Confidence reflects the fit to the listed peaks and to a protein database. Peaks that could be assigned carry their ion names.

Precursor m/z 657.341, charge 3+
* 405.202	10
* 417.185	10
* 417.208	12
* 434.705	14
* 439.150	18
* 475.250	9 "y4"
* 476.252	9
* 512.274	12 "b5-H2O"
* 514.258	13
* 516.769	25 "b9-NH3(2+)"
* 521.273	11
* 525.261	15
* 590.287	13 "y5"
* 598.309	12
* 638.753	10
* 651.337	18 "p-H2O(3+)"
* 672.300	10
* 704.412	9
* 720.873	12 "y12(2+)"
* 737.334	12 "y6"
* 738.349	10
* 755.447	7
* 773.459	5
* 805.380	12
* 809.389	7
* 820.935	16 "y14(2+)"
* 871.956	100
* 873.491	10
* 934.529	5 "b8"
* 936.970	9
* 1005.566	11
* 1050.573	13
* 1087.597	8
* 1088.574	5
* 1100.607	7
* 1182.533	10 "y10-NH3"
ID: VETSIIKYDLAFDVNDK - highly likely
Modifications: none; Elemental formula: C89H140N20O30; Theoretical neutral mass: 1969.0044 Da; Backbone bonds with an ion: 6 of 16; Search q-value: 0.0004; Order taken from the database: V1-T3, S4-I5, I6-Y8, D9-A11, V14-K17

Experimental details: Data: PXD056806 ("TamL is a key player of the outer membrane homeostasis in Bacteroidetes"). Source species: Flavobacterium johnsoniae. Digested with trypsin. MS instrument: timsTOF Pro.